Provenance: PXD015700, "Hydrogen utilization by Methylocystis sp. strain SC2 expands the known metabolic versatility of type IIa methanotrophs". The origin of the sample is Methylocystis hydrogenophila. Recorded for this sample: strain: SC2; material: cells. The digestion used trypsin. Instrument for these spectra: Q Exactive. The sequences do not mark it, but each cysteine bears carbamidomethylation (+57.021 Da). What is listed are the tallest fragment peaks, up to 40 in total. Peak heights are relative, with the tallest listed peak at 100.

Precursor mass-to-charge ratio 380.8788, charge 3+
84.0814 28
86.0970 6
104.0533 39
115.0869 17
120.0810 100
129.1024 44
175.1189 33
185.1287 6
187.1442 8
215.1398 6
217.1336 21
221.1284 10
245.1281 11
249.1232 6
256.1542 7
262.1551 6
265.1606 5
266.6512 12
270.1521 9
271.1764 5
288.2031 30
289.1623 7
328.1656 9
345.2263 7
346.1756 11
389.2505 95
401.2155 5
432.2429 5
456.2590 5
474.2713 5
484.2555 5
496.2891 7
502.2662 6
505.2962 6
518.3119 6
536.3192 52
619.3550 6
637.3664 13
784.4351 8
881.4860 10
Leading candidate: MKPFTFTLR (confident)
Chemical formula: C54H85N13O12S
Precursor error: -1.4 ppm
Share of listed intensity explained: 79%
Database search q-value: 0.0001
Observed mass: 1139.615 Da
Fragment ions: [(84.0814, "imm K-NH3"), (86.0970, "imm L/I"), (104.0533, "imm M"), (120.0810, "imm F"), (175.1189, "y1"), (187.1442, "int(TL-CO)"), (215.1398, "int(TL)"), (217.1336, "int(PF-CO)"), (221.1284, "int(FT-CO)"), (245.1281, "int(PF)"), (249.1232, "int(FT)"), (271.1764, "y2-NH3"), (288.2031, "y2"), (328.1656, "int(PFT-H2O)"), (346.1756, "int(PFT)"), (389.2505, "y3"), (432.2429, "y7-H2O++"), (474.2713, "int(KPFT)"), (496.2891, "y8-H2O++"), (505.2962, "y8++"), (518.3119, "y4-H2O"), (536.3192, "y4"), (619.3550, "y5-H2O"), (637.3664, "y5"), (784.4351, "y6"), (881.4860, "y7")]